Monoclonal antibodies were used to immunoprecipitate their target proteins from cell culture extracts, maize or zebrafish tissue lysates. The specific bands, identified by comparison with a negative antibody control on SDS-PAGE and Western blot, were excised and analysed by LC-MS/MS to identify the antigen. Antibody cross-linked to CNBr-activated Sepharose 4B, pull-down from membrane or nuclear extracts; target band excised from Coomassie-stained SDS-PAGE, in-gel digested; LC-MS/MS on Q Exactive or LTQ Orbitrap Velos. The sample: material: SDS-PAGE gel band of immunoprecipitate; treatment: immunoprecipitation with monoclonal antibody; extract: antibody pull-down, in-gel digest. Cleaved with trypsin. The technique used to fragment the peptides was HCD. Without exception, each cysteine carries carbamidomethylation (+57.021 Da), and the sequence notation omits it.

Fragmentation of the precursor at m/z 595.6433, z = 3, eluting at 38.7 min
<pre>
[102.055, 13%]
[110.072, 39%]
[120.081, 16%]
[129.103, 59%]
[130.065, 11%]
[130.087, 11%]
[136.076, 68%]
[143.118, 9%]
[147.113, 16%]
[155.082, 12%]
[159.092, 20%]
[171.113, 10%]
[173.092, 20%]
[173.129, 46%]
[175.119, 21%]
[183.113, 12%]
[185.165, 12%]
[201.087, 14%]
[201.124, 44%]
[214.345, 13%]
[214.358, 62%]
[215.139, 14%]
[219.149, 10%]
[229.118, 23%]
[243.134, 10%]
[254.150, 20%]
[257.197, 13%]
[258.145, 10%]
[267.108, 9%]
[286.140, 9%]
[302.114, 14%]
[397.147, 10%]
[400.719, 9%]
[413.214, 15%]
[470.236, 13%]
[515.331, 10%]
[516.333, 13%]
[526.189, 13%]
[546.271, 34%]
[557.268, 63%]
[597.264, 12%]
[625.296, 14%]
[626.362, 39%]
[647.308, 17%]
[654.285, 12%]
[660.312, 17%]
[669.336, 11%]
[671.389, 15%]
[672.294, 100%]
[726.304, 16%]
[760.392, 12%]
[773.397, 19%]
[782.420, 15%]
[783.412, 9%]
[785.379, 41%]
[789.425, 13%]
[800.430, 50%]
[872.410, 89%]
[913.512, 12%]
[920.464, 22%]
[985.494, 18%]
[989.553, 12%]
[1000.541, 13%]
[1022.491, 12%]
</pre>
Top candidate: KKWDLEISLDSGHEK (very strong)
Modifications: none | Elemental formula: C79H125N21O26 | Precursor mass error: -1.3 ppm | Intensity explained: 58% | Protein match: High affinity immunoglobulin gamma Fc receptor I (FCGR1A, P12314) | Position in protein: 321-335 | Precursor neutral mass: 1783.908 Da
Identified fragments:
102.055 imm. E
110.072 imm. H
129.103 b(2)++
130.087 y(1)-NH3
147.113 y(1)
159.092 imm. W
173.129 internal IS-CO
183.113 internal IS-H2O
201.124 internal IS
215.139 internal LE-CO
229.118 internal DL
243.134 internal LE
257.197 b(2)
258.145 y(2)-H2O
267.108 internal HE
302.114 internal WD
397.147 internal DSGH
400.719 b(6)++
413.214 y(3)
470.236 y(4)
557.268 y(5)
654.285 y(6)-H2O
671.389 b(5)
672.294 y(6)
782.420 b(6)-H2O
785.379 y(7)
800.430 b(6)
872.410 y(8)
913.512 b(7)
985.494 y(9)
1000.541 b(8)